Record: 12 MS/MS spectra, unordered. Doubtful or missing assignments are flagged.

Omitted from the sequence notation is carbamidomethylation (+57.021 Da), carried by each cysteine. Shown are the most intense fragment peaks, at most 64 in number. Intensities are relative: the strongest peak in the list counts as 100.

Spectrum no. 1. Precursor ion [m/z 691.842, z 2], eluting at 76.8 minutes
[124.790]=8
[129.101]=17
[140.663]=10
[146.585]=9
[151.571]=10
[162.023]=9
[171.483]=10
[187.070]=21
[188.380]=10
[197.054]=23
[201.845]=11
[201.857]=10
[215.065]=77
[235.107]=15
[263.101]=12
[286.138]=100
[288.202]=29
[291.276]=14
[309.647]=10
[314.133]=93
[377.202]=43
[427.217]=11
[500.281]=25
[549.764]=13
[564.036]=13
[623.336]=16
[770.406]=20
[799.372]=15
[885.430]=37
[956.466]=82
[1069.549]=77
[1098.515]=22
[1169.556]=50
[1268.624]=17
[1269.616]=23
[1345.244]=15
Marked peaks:
mz,ion
377.202,y3+ +TEK
623.336,y5+ +FV
770.406,y6+ +F
885.430,y7+ +D
956.466,y8+ +A
1069.549,y9+ +I
215.065,b2+ +[Acetyl]-DG
314.133,b3+ +V
427.217,b4+ +I
129.101,y1-H2O+
197.054,b2-H2O+
187.070,a2+
286.138,a3+
235.107,DF-CO internal
263.101,DF internal
Potential peptides: {"[Acetyl]-DGVIADFFVTEK": "80%", "anything else": "20%"}

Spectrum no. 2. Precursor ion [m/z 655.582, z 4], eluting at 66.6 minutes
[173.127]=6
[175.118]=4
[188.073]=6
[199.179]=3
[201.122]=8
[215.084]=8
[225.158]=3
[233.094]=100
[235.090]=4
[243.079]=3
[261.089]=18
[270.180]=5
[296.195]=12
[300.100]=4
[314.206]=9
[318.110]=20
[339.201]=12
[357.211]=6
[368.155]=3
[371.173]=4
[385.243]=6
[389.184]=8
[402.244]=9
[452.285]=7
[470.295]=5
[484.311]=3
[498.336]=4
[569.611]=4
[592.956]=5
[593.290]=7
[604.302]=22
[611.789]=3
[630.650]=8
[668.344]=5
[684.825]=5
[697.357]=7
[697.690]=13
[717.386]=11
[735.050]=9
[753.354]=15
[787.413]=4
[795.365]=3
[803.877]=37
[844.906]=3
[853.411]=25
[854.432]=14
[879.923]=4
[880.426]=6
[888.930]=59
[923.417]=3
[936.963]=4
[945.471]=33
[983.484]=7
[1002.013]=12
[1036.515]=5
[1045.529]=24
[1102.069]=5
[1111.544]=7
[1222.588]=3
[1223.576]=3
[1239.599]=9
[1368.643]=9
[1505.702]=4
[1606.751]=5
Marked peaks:
mz,ion
175.118,y1+ +R
402.244,y3+ +NL
604.302,y5+ +SD
717.386,y6+ +I
983.484,y8+ +EH
1111.544,y9+ +Q
1239.599,y10+ +Q
1368.643,y11+ +E
684.825,y11++
1505.702,y12+ +H
753.354,y12++
1606.751,y13+ +T
803.877,y13++
853.411,y14++ +V
888.930,y15++ +A
592.956,y15+++
945.471,y16++ +I
630.650,y16+++
1002.013,y17++ +L
668.344,y17+++
1045.529,y18++ +S
697.357,y18+++
1102.069,y19++ +I
735.050,y19+++
611.789,y10-NH3++
795.365,y13-NH3++
844.906,y14-NH3++
879.923,y15-H2O++
936.963,y16-NH3++
1036.515,y18-H2O++
173.127,IS-CO internal
201.122,IS internal
270.180,GVI internal
296.195,ISL-H2O internal
314.206,ISL internal
357.211,GVIS internal
368.155,THE internal
385.243,SLIA internal
593.290,y15+++ M+1
697.690,y18+++ M+1
880.426,y15-H2O++ M+1
Potential peptides: {"CVGVISLIAVTHEQQEHISDNLR as its M+1 isotope": "90%"}
Chemical formula: C111H184N34O37S
Matched intensity: 64%
Residues whose order the peaks leave open: C1-V4, E16-H17, S19-D20, N21-L22

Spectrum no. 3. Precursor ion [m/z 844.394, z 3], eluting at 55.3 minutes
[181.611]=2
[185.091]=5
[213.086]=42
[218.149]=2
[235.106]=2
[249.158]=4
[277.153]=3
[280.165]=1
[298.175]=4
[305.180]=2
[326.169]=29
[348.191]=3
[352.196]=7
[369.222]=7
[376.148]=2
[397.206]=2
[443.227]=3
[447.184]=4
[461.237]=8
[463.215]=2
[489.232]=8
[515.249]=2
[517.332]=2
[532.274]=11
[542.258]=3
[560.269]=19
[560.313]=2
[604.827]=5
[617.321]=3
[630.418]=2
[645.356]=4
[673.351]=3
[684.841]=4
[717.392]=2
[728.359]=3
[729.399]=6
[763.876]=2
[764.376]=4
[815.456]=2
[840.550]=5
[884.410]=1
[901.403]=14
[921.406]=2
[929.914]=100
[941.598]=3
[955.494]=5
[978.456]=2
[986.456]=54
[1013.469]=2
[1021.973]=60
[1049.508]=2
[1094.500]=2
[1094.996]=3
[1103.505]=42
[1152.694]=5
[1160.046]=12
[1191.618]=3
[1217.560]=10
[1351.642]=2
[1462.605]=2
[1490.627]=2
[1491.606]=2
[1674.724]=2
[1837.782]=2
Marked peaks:
mz,ion
369.222,y3+ +PPR
729.399,y7+
955.494,y9+ +PE
604.827,y11++ +PR
684.841,y12++ +C
728.359,y13++ +S
763.876,y14++ +A
901.403,y16++ +DC
929.914,y17++ +G
986.456,y18++ +I
1021.973,y19++ +A
1103.505,y20++ +Y
1160.046,y21++ +I
1217.560,y22++ +D
213.086,b2+ +PD
326.169,b3+ +I
489.232,b4+ +Y
560.269,b5+ +A
673.351,b6+ +I
352.196,y3-NH3+
1191.618,y11-NH3+
1351.642,y12-NH3+
1013.469,y19-NH3++
1094.500,y20-H2O++
1094.996,y20-NH3++
542.258,b5-H2O+
185.091,a2+
298.175,a3+
461.237,a4+
532.274,a5+
645.356,a6+
235.106,YA internal
249.158,IY-CO internal
277.153,IY internal
348.191,IYA internal
463.215,DIYA internal
764.376,y14++ M+1
Potential peptides: {"PDIYAIGDCASCPRPEGGFVPPR": "99%"}
Chemical formula: C110H167N31O34S2
Matched intensity: 89%
Residues whose order the peaks leave open: D8-C9, P13-R14, P15-E16, G17-V20, P21-R23

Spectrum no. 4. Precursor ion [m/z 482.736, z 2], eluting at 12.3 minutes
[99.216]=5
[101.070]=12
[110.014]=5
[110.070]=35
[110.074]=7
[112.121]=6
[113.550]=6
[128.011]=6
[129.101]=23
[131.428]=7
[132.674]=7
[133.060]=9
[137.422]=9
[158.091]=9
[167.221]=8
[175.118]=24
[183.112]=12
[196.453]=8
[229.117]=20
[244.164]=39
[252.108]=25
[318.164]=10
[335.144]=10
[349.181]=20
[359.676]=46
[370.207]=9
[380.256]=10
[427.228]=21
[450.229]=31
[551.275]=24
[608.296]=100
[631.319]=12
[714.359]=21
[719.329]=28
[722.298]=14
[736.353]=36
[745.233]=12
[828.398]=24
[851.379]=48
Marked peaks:
mz,ion
175.118,y1+ +R
349.181,y3+ +SS
450.229,y4+ +T
551.275,y5+ +T
608.296,y6+ +G
736.353,y7+ +Q
851.379,y8+ +D
229.117,b2+ +LD
158.091,y1-NH3+
719.329,y7-NH3+
359.676,y7-H2O++
101.070,imm. Q
Potential peptides: {"LDQGTTSSR": "99%"}
Chemical formula: C37H65N13O17
Matched intensity: 53%
Residues whose order the peaks leave open: none

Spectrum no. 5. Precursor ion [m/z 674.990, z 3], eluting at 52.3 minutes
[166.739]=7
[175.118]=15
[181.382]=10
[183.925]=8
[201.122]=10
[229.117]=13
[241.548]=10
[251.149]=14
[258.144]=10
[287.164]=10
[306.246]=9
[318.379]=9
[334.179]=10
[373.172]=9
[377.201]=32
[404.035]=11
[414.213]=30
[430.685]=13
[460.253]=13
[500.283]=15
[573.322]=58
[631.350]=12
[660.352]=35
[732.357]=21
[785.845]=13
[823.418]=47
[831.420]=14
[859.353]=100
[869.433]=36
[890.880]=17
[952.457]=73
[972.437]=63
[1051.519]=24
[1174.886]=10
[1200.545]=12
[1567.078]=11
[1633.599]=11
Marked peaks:
mz,ion
377.201,y3+ +TEK
573.322,y5+ +PV
287.164,y5++
660.352,y6+ +S
823.418,y7+ +Y
952.457,y8+ +E
1051.519,y9+ +V
251.149,b2+ +IH
414.213,b3+ +Y
859.353,b7+
972.437,b8+ +L
1200.545,b10+ +VE
258.144,y2-H2O+
201.122,VT internal
229.117,DL internal
Potential peptides: {"IHYSQ[Deamidated]NDLVEYSPVTEK": "50%", "IHYSQN[Deamidated]DLVEYSPVTEK": "45%"}

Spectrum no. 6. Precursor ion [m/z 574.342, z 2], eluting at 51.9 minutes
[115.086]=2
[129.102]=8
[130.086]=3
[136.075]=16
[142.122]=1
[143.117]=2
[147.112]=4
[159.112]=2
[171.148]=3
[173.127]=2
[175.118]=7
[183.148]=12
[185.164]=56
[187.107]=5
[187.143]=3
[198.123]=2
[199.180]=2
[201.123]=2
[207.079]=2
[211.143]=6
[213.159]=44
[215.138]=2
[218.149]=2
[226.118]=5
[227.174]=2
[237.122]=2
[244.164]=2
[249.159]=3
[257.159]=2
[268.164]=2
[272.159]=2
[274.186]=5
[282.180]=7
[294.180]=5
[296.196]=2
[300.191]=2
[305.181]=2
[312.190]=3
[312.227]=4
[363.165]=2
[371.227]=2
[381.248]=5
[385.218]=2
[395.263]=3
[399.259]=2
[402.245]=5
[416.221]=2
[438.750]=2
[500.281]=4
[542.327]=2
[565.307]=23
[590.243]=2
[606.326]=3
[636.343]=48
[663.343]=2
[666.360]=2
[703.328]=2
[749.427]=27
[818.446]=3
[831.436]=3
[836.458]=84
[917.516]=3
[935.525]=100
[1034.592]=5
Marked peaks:
mz,ion
175.118,y1+ +R
274.186,y2+ +V
402.245,y3+ +Q
565.307,y4+ +Y
636.343,y5+ +A
749.427,y6+ +L
836.458,y7+ +S
935.525,y8+ +V
1034.592,y9+ +V
213.159,b2+ +LV
312.227,b3+ +V
399.259,b4+ +S
257.159,y2-NH3+
385.218,y3-NH3+
818.446,y7-H2O+
917.516,y8-H2O+
381.248,b4-H2O+
185.164,a2+
159.112,VS-CO internal
173.127,SL-CO internal
187.107,VS internal
201.123,SL internal
272.159,SLA internal
282.180,VSL-H2O internal
300.191,VSL internal
363.165,AYQ internal
371.227,VSLA internal
136.075,imm. Y
Potential peptides: {"LVVSLAYQVR": "99%"}
Chemical formula: C53H90N14O14
Matched intensity: 82%
Residues whose order the peaks leave open: none

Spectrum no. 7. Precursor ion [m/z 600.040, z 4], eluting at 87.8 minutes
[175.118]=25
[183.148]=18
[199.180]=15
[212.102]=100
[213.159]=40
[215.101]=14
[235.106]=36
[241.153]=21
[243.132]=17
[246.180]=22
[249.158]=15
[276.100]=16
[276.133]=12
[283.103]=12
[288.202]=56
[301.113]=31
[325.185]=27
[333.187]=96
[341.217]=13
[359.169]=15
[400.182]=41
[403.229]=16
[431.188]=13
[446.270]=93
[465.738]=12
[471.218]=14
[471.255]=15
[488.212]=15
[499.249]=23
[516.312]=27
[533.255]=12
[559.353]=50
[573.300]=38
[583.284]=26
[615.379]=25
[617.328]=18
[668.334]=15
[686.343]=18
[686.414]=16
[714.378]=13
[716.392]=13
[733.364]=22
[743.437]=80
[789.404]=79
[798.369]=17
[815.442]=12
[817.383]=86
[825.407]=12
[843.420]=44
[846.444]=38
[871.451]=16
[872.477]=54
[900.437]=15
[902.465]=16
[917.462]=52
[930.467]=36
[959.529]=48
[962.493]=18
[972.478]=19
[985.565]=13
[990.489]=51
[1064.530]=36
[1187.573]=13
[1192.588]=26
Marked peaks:
mz,ion
175.118,y1+ +R
333.187,y3+ +GT
446.270,y4+ +L
559.353,y5+ +I
789.404,y7+ +S[Formyl]D
917.462,y8+ +Q
1064.530,y9+ +F
1192.588,y10+ +Q
215.101,b2+ +VD
400.182,b5+ +GGA
499.249,b6+ +V
798.369,b9+ +ANN
900.437,y8-NH3+
990.489,y17-H2O++
471.255,a6+
301.113,DGGA internal
Potential peptides: {"VDGGAVANNFLM[Oxidation]QFQS[Formyl]DILGTR": "90%"}
Chemical formula: C103H161N29O35S
Matched intensity: 35%
Residues whose order the peaks leave open: V1-D2, G3-A5, A7-N9, F10-M12, S16-D17, G20-T21

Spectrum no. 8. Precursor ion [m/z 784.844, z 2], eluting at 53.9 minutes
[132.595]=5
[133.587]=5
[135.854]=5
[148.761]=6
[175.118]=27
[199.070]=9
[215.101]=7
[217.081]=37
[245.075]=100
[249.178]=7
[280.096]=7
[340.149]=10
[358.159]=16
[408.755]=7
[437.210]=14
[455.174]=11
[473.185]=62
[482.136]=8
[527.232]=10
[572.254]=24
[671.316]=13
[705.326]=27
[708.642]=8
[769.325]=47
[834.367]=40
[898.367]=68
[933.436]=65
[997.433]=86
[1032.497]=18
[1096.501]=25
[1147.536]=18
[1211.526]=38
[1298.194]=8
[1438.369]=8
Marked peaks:
mz,ion
175.118,y1+ +R
437.210,y3+ +FD
769.325,y6+ +GM[Oxidation]Q
898.367,y7+ +E
997.433,y8+ +V
1096.501,y9+ +V
1211.526,y10+ +D
245.075,b2+ +DE
358.159,b3+ +L
473.185,b4+ +D
572.254,b5+ +V
671.316,b6+ +V
705.326,y6-CH4SO+
834.367,y7-CH4SO+
933.436,y8-CH4SO+
1147.536,y10-CH4SO+
340.149,b3-H2O+
455.174,b4-H2O+
217.081,a2+
215.101,DV internal
Potential peptides: {"DELDVVEGM[Oxidation]QFDR": "99%"}
Chemical formula: C65H101N17O26S
Matched intensity: 87%
Residues whose order the peaks leave open: D1-E2, G8-Q10, F11-D12

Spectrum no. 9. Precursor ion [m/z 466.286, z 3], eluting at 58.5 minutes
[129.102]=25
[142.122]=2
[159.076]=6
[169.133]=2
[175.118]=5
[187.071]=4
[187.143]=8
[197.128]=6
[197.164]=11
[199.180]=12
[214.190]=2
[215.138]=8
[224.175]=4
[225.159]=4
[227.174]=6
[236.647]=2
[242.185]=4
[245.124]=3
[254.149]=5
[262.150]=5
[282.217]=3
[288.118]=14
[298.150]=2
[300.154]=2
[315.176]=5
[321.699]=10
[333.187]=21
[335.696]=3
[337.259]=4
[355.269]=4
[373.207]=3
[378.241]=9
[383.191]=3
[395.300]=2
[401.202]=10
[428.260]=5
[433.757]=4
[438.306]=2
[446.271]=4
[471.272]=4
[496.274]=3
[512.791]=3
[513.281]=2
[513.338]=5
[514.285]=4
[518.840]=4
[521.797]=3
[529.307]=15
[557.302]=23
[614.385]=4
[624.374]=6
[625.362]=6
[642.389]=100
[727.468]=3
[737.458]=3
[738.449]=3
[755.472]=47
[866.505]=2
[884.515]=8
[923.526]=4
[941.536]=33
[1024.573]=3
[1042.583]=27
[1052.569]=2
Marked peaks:
mz,ion
175.118,y1+ +R
262.150,y2+ +S
333.187,y3+ +A
446.271,y4+ +L
529.307,y5+ +T[Dehydrated]
884.515,y8+ +ELL
941.536,y9+ +G
471.272,y9++
1042.583,y10+ +T
521.797,y10++
242.185,b2+ +KL
355.269,b3+ +L
513.338,b5+ +TG
245.124,y2-NH3+
315.176,y3-H2O+
428.260,y4-H2O+
866.505,y8-H2O+
433.757,y8-H2O++
923.526,y9-H2O+
1024.573,y10-H2O+
512.791,y10-H2O++
513.281,y10-NH3++
224.175,b2-H2O+
225.159,b2-NH3+
337.259,b3-H2O+
169.133,b3-H2O++
438.306,b4-H2O+
624.374,b6-H2O+
737.458,b7-H2O+
214.190,a2+
159.076,TG internal
187.071,GE internal
187.143,LT-CO internal
197.128,LT[Dehydrated] internal
199.180,LL-CO internal
215.138,LT internal
227.174,LL internal
288.118,TGE internal
300.154,GEL internal
401.202,LTGE internal
Potential peptides: {"KLLTGELLT[Dehydrated]LASR": "90%"}
Chemical formula: C63H113N17O18
Matched intensity: 49%
Residues whose order the peaks leave open: K1-L2, E6-L8

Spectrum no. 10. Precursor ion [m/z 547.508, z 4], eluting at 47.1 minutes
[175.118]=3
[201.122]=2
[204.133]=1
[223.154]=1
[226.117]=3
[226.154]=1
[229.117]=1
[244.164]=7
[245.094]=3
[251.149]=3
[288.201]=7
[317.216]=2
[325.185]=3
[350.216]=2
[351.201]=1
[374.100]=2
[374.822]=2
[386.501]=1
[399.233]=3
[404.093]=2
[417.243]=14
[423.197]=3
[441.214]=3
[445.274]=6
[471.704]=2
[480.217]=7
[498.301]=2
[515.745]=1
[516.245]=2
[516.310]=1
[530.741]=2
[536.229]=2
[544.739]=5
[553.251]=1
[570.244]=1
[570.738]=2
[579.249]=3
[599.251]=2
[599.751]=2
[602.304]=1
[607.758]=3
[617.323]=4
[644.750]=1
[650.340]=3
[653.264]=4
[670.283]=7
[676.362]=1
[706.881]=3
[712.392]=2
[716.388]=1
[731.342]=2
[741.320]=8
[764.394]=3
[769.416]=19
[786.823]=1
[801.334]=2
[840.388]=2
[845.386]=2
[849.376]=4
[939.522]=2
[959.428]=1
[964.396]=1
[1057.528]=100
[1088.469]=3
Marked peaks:
mz,ion
175.118,y1+ +R
288.201,y2+ +I
417.243,y3+ +E
516.310,y4+ +V
712.392,y6+ +D[Dehydrated]V
769.416,y7+ +G
939.522,y9+ +GI
251.149,b2+ +LH
350.216,b3+ +V
602.304,b5+ +HD
731.342,b6+ +E
845.386,b7+ +N
423.197,b7++
959.428,b8+ +N
480.217,b8++
1088.469,b9+ +E
544.739,b9++
653.264,b11++ +CG
786.823,b14++ +IGD[Dehydrated]
399.233,y3-H2O+
498.301,y4-H2O+
471.704,b8-NH3++
536.229,b9-NH3++
644.750,b11-NH3++
223.154,a2+
Potential peptides: {"LHVHDENNECGIGD[Dehydrated]VVEIR": "90%"}
Chemical formula: C91H143N29O32S
Matched intensity: 32%
Residues whose order the peaks leave open: L1-H2, H4-D5

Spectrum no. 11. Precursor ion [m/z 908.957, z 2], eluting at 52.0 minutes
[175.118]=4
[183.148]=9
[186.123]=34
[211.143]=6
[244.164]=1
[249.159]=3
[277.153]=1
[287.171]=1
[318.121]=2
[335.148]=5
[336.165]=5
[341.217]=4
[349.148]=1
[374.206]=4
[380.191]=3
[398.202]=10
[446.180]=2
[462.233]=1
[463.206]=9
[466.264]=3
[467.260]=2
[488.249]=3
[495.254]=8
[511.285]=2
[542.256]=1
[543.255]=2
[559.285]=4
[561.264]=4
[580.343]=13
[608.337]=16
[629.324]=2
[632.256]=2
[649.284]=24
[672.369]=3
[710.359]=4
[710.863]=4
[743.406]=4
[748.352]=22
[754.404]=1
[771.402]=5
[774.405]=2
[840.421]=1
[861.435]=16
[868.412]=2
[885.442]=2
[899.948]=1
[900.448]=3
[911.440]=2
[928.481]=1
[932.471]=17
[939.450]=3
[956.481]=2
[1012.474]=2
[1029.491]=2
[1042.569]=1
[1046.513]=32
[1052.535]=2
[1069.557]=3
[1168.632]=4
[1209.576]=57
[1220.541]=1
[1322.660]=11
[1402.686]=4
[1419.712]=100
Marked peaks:
mz,ion
175.118,y1+ +R
335.148,y2+ +C
463.206,y3+ +Q
649.284,y4+ +W
748.352,y5+ +V
861.435,y6+ +I
932.471,y7+ +A
1046.513,y8+ +N
1209.576,y9+ +Y
1322.660,y10+ +I
1419.712,y11+ +P
710.359,y11++
774.405,y12++ +K
398.202,b4+
495.254,b5+ +P
608.337,b6+ +I
771.402,b7+ +Y
885.442,b8+ +N
956.481,b9+ +A
1069.557,b10+ +I
1168.632,b11+ +V
318.121,y2-NH3+
446.180,y3-NH3+
632.256,y4-NH3+
1029.491,y8-NH3+
1402.686,y11-NH3+
380.191,b4-H2O+
868.412,b8-NH3+
939.450,b9-NH3+
1052.535,b10-NH3+
467.260,a5+
580.343,a6+
743.406,a7+
928.481,a9+
899.948,prec-H2O++
900.448,prec-NH3++
183.148,PI-CO internal
186.123,GK internal
211.143,PI internal
249.159,IY-CO internal
277.153,IY internal
287.171,TGK internal
349.148,YNA internal
374.206,PIY internal
462.233,IYNA internal
488.249,PIYN internal
559.285,PIYNA internal
672.369,PIYNAI internal
710.863,y11++ M+1
Potential peptides: {"[Glu->pyro-Glu]-ETGKPIYNAIVWQCR": "70%", "anything else": "30%"}

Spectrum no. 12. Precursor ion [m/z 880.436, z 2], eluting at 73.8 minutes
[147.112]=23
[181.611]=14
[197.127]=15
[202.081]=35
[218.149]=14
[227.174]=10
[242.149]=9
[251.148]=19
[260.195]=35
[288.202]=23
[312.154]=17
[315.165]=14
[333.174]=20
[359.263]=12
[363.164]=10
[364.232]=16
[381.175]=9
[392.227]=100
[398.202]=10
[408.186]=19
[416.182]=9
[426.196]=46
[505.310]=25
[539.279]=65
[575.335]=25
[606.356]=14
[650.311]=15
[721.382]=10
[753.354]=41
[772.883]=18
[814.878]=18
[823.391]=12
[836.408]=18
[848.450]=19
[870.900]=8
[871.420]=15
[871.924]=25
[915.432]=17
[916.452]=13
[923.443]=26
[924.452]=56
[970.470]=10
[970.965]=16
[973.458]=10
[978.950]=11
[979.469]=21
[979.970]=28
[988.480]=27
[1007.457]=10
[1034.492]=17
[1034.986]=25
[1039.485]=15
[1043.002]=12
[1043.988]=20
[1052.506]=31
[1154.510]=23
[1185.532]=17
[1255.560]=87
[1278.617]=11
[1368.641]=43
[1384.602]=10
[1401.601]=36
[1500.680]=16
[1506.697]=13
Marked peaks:
mz,ion
147.112,y1+ +K
260.195,y2+ +L
359.263,y3+ +V
575.335,y5+ +TD
924.452,y8+ +SFD
1039.485,y9+ +D
1154.510,y10+ +D
1255.560,y11+ +T
1368.641,y12+ +L
753.354,y13++ +H
392.227,b3+ +[Formyl]-IIH
505.310,b4+ +L
606.356,b5+ +T
721.382,b6+ +D
836.408,b7+ +D
923.443,b8+ +S
1185.532,b10+ +FD
1401.601,b12+ +TD
1500.680,b13+ +V
1052.506,b9-H2O+
227.174,a2+
364.232,a3+
871.924,prec-NH3++
251.148,IH internal
Potential peptides: {"[Formyl]-IIHLTDDSFDTDVLK": "85%", "anything else": "15%"}
Chemical formula: C78H122N18O28
Matched intensity: 51%
Residues whose order the peaks leave open: I1-I2, F9-D10, T11-D12

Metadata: The peptides come from proteins digested with trypsin. The mass spectrometer used was Orbitrap Fusion Lumos, with HCD as the fragmentation method.